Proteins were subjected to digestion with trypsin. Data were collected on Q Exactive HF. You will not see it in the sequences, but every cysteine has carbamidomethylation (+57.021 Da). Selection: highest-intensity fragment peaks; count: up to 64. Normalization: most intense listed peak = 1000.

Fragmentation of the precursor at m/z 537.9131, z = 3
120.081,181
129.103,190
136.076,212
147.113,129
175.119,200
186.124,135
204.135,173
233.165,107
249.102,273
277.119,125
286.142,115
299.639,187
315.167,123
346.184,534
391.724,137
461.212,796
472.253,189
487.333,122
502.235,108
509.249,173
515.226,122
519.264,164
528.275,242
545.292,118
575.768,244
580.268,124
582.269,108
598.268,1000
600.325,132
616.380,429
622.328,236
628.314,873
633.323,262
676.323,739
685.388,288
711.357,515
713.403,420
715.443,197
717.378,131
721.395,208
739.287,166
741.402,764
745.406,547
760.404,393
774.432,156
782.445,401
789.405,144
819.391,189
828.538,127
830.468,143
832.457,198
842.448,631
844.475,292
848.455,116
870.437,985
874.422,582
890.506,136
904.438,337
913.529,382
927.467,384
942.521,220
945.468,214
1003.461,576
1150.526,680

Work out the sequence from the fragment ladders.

Precursor: m/z 537.9131; charge: 3+; neutral mass: 1610.717 Da.

y series | from C-terminus | start H2O + H+ (19.018):
y1 175.119: +156.101 = R
y(n) 346.184: +171.065 = perhaps G + N (order unknown)
y(n) 461.212: +115.028 = possibly D
y(n) 598.268: +137.056 = H
y(n) 711.357: +113.089 = L/I
y(n) 874.422: +163.065 = Y
y(n) 1003.461: +129.039 = E
y(n) 1150.526: +147.065 = F
Spacing between the final y ion and MH+: 461.20 = a stretch that the mass alone does not identify

Sequence with mass gaps: {461.20}FEYLH{115.028}{171.065}R. Leu and Ile weigh the same, so both are written L.

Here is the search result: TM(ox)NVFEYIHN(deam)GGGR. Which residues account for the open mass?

461.20: TM(ox)NV, 461.194 by calculation
115.028: N(deam), 115.027 by calculation
171.065: GGG, 171.064 by calculation
Whole peptide: calculated 1610.715 Da, measured 1610.717.

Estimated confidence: 0.99
Fragment assignments: [(175.119, "y1"), (346.184, "y4"), (461.212, "y5"), (598.268, "y6"), (299.639, "y6++"), (711.357, "y7"), (874.422, "y8"), (1003.461, "y9"), (502.235, "y9++"), (1150.526, "y10"), (575.768, "y10++"), (120.081, "Imm-F"), (136.076, "Imm-Y")]